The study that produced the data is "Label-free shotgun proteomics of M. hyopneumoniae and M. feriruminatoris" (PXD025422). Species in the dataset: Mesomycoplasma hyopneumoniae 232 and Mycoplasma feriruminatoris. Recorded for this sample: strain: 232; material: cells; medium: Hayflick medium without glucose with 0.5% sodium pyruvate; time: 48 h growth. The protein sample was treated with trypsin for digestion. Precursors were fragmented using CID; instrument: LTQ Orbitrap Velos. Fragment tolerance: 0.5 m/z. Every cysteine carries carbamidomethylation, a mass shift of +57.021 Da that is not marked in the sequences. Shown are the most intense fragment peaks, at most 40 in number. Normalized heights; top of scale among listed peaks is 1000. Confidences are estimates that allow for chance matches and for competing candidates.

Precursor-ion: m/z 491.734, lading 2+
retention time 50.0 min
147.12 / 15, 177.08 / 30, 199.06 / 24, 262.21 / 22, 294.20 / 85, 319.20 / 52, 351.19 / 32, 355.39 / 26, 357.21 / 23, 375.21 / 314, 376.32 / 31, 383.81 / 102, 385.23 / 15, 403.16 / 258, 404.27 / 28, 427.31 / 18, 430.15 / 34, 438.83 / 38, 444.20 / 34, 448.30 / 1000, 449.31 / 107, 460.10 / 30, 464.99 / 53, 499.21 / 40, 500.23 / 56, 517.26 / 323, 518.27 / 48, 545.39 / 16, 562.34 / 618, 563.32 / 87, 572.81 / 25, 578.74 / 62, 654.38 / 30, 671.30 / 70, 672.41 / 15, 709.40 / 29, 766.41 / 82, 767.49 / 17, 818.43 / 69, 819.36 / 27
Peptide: ESGFNPGFK 0.99
Matched intensity: 75%
Cleavages seen: 7 of 8
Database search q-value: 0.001
Taxon: Mesomycoplasma hyopneumoniae
Observed mass: 981.453 Da
Annotated peaks:
147.12 / 15 [y1], 177.08 / 30 [unknown], 199.06 / 24 [b2-H2O], 262.21 / 22 [unknown], 294.20 / 85 [y2], 319.20 / 52 [unknown], 351.19 / 32 [y3], 355.39 / 26 [y6^2], 357.21 / 23 [unknown], 375.21 / 314 [unknown], 376.32 / 31 [unknown], 383.81 / 102 [y7^2], 385.23 / 15 [unknown], 403.16 / 258 [b4-H2O], 404.27 / 28 [b4-H2O M+1], 427.31 / 18 [unknown], 430.15 / 34 [unknown], 438.83 / 38 [unknown], 444.20 / 34 [unknown], 448.30 / 1000 [y4], 449.31 / 107 [y4 M+1], 460.10 / 30 [unknown], 464.99 / 53 [unknown], 499.21 / 40 [unknown], 500.23 / 56 [unknown], 517.26 / 323 [b5-H2O], 518.27 / 48 [unknown], 545.39 / 16 [unknown], 562.34 / 618 [y5], 563.32 / 87 [y5 M+1], 572.81 / 25 [unknown], 578.74 / 62 [unknown], 654.38 / 30 [unknown], 671.30 / 70 [b7-H2O], 672.41 / 15 [unknown], 709.40 / 29 [y6], 766.41 / 82 [y7], 767.49 / 17 [y7 M+1], 818.43 / 69 [b8-H2O], 819.36 / 27 [unknown]